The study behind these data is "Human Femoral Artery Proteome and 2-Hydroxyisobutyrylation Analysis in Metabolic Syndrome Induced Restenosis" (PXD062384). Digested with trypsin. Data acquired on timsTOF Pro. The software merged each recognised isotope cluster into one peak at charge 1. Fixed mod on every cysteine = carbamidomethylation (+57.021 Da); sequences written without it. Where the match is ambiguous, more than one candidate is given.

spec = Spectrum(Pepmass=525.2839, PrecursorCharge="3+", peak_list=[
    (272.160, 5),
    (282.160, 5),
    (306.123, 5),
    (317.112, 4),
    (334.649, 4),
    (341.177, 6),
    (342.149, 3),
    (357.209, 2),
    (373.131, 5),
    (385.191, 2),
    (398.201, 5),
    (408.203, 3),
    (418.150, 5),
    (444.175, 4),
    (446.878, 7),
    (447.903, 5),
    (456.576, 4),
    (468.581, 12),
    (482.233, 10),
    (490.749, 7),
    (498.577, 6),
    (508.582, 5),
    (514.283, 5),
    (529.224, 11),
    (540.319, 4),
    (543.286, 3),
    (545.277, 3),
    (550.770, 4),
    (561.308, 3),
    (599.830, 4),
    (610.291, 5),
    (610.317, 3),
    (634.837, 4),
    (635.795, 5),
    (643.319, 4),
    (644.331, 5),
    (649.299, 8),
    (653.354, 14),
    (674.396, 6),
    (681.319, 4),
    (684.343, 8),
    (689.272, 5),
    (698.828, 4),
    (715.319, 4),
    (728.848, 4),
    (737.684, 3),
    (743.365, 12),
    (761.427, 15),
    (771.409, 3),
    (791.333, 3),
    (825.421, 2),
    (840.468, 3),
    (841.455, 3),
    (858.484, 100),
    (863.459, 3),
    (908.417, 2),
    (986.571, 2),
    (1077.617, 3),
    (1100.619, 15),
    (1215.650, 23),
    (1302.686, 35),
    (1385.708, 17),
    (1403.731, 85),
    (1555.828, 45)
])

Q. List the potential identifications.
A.
  GLTSDNKPSLSWLR - almost certain

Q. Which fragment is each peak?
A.
ion	m/z
y7	858.484
y12	1403.731
y11	1302.686
y10	1215.650
y12-H2O	1385.708
y9	1100.619
y6	761.427
y12^3	468.581
y5	674.396
b4-H2O	341.177
b8-H2O^2	398.201
b3	272.160
y11-NH3^2	643.319
y4	561.308
y7-NH3	841.455
y7-H2O	840.468
y8	986.571